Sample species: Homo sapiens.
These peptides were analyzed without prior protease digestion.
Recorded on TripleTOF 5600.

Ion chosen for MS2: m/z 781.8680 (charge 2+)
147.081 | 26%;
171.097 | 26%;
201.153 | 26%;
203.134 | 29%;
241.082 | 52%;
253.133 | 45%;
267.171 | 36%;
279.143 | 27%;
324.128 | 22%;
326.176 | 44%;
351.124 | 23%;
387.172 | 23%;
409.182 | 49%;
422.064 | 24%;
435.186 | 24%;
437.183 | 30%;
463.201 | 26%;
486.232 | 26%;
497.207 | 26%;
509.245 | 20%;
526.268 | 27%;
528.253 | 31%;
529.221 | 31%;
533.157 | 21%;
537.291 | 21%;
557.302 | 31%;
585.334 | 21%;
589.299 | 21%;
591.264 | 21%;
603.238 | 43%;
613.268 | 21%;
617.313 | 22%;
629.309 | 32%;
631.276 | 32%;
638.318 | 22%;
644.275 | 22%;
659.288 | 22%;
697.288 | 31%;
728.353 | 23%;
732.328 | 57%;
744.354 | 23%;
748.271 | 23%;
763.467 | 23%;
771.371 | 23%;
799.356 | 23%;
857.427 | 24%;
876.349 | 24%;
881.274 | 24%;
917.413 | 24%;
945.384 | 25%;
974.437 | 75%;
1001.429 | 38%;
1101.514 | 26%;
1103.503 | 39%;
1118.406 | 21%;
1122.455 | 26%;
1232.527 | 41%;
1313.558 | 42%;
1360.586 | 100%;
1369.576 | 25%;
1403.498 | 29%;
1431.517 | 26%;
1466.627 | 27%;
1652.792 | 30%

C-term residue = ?
That is alanine (A).

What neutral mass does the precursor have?
Evaluating 2 × (m/z − 1.00728) gives 1561.721 Da.

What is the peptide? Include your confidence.
* LPDLSSMTEEEQIA (near certain)

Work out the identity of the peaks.
- 203.134: y2
- 326.176: b3
- 526.268: b5
- 589.299: y5
- 631.276: int PDLSSM
- 744.354: b7
- 974.437: b9
- 1103.503: b10
- 1232.527: b11
- 1360.586: b12

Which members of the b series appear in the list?
b3, b5, b7, b9, b10, b11 and b12.